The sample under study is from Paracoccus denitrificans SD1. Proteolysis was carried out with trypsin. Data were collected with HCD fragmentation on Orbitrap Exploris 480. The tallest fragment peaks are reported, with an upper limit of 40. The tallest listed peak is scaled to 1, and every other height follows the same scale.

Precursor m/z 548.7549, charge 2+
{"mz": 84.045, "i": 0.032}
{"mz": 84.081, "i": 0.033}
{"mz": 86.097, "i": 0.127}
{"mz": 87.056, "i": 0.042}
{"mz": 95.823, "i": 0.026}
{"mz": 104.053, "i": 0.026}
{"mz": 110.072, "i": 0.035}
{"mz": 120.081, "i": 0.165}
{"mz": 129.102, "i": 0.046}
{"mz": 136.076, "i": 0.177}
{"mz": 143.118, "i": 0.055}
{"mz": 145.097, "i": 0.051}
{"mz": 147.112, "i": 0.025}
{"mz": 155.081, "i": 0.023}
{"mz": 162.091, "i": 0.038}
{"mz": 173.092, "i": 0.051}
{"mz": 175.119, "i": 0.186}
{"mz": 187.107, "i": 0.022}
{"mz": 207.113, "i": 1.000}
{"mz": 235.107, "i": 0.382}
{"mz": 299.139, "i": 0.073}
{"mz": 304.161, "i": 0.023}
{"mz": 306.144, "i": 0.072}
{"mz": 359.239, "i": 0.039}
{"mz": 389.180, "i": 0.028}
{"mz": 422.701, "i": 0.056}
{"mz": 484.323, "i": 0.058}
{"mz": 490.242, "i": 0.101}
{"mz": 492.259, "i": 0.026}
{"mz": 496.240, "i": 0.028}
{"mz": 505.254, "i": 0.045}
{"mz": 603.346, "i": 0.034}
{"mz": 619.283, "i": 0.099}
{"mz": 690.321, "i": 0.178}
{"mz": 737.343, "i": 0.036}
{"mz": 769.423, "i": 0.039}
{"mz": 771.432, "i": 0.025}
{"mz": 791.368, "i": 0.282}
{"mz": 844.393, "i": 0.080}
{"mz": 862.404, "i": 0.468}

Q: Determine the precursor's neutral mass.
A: 1095.495 Da, from (m/z − 1.00728) × 2.

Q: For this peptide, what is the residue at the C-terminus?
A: Arginine, symbol R.

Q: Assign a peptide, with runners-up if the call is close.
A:
1. SFATAEWER, very high

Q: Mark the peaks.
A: 84.05 E-H2O immonium, 120.08 F immonium, 145.10 internal AT-CO, 155.08 internal AT-H2O, 173.09 internal AT, 175.12 y1, 207.11 a2, 235.11 b2, 304.16 y2, 306.14 b3, 389.18 b4-H2O, 422.70 y7-H2O²⁺, 490.24 y3, 496.24 y8-H2O²⁺, 619.28 y4, 690.32 y5, 791.37 y6, 844.39 y7-H2O, 862.40 y7

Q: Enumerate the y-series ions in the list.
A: y1, y2, y3, y4, y5, y6 and y7.

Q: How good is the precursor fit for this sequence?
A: The computed m/z is 548.7565; the error is therefore -3.0 ppm.

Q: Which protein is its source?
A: UDP-N-acetylmuramoylalanine--D-glutamate ligase (murD, A1AZK7), residues 107 to 115.